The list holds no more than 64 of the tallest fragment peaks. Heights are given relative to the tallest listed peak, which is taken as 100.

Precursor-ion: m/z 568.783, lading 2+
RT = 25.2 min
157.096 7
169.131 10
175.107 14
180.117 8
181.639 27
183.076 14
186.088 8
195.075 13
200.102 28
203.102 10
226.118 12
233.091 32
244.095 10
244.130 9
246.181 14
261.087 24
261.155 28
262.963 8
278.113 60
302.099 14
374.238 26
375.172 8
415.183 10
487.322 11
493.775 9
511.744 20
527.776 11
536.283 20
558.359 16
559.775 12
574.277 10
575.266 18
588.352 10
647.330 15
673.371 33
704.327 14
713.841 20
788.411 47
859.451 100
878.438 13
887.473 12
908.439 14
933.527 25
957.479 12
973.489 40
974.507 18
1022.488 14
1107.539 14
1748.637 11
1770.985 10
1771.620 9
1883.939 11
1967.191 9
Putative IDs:
  YNADDALLNK (prob. 0.99)
Modifications: none
Calculated mass: 1135.5510 Da
Backbone bonds with an ion: 7 of 9
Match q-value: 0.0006
Precursor neutral mass: 1135.551 Da
Order taken from the database: N9-K10
Fragment assignments: [(261.155, "y2"), (374.238, "y3"), (487.322, "y4"), (558.359, "y5"), (788.411, "y7"), (859.451, "y8"), (973.489, "y9"), (278.113, "b2"), (244.130, "y2-17"), (261.087, "b2-17"), (559.775, "p-18^2"), (302.099, "internal ADD"), (415.183, "internal DDAL")]

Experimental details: Origin (species): Saccharomyces cerevisiae. Peptides were produced with trypsin as the protease. Tandem mass spectra were obtained on Orbitrap Eclipse by means of HCD fragmentation.